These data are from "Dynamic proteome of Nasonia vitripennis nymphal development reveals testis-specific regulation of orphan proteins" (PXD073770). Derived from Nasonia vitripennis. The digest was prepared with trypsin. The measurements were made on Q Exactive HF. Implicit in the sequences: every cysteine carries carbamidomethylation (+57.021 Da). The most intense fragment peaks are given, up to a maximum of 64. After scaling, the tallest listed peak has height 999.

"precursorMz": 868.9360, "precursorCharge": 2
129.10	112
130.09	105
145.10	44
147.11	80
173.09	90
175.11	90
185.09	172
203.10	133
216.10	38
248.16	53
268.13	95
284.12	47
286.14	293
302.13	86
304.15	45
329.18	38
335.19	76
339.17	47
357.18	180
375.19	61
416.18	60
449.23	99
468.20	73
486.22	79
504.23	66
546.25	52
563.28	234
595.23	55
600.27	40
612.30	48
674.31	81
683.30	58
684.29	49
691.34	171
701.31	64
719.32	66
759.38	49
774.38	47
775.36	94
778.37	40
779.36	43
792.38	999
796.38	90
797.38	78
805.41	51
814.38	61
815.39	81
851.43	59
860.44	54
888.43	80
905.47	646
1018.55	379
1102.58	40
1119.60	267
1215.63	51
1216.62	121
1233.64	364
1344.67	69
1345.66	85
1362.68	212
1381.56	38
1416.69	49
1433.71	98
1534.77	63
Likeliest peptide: TTTAENTLITQNNSTK
Est. probability: 99%
Competing matches: -
Mods: none
Elemental formula: C70H121N21O30
Error: -0.8 ppm
Backbone bonds with an ion: 14 of 15
Neutral mass: 1735.857 Da
Assignments: y1 = 147.11, y2 = 248.16, y3 = 335.19, y4 = 449.23, y5 = 563.28, y6 = 691.34, y7 = 792.38, y8 = 905.47, y9 = 1018.55, y10 = 1119.60, y11 = 1233.64, y12 = 1362.68, y13 = 1433.71, y14 = 1534.77, b2 = 203.10, b3 = 304.15, b4 = 375.19, b5 = 504.23, b7 = 719.32, y1-H2O = 129.10, y1-NH3 = 130.09, y5-NH3 = 546.25, y6-NH3 = 674.31, y7-H2O = 774.38, y7-NH3 = 775.36, y8-NH3 = 888.43, y10-NH3 = 1102.58, y11-H2O = 1215.63, y11-NH3 = 1216.62, y12-H2O = 1344.67, y12-NH3 = 1345.66, y13-NH3 = 1416.69, y14-NH3++ = 759.38, b2-H2O = 185.09, b3-H2O = 286.14, b4-H2O = 357.18, b5-H2O = 486.22, b6-H2O = 600.27, b7-H2O = 701.31, b8-H2O = 814.38, a2 = 175.11, int. TA-CO = 145.10, int. TA = 173.09, int. NT = 216.10, int. TAE-H2O = 284.12, int. TAE = 302.13, int. NTL = 329.18, int. TAEN = 416.18